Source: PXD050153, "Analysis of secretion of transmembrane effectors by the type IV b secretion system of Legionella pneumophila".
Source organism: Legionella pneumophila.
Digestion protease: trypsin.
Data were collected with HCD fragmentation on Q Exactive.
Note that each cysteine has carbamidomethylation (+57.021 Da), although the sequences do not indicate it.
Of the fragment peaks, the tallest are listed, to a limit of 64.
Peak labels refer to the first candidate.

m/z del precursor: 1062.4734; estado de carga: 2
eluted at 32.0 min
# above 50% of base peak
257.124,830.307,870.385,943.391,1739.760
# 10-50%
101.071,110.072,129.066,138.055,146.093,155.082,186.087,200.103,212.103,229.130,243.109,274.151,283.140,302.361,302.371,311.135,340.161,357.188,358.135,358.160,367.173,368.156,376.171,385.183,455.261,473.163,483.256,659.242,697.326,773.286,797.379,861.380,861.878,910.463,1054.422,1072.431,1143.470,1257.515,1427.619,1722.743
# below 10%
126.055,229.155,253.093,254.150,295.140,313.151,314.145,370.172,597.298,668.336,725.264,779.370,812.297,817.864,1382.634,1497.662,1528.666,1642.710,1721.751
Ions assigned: a2 = 101.07 | H immonium = 110.07 | b2 = 129.07 | internal PG = 155.08 | internal GQ = 186.09 | b3 = 200.10 | internal PGG = 212.10 | a4 = 229.13 | y2 = 243.11 | internal DH = 253.09 | b4 = 257.12 | internal GQP = 283.14 | internal PGGT = 313.15 | internal GQPG = 340.16 | a5 = 357.19 | y3 = 358.14 | b5-H2O = 367.17 | b5-NH3 = 368.16 | internal PGGTG = 370.17 | b5 = 385.18 | y4 = 473.16 | internal PGGTGI = 483.26 | y5 = 659.24 | b9 = 697.33 | y6 = 773.29 | y7-H2O = 812.30 | y7 = 830.31 | y17-H2O++ = 861.38 | y17-NH3++ = 861.88 | y17++ = 870.39 | y8 = 943.39 | y9-H2O = 1054.42 | y9 = 1072.43 | y10 = 1143.47 | y11 = 1257.52 | y13 = 1427.62 | y14 = 1528.67 | y16 = 1642.71 | y17-H2O = 1721.75 | y17-NH3 = 1722.74 | y17 = 1739.76
Suggested sequence: GAAGQPGGTGINAEIGNWDDHS - 99%
Modifications: none | Calculated monoisotopic mass: 2122.9304 Da | Share of listed intensity explained: 77% | Bonds covered: 17 of 21 | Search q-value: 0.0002 | Precursor neutral mass: 2122.932 Da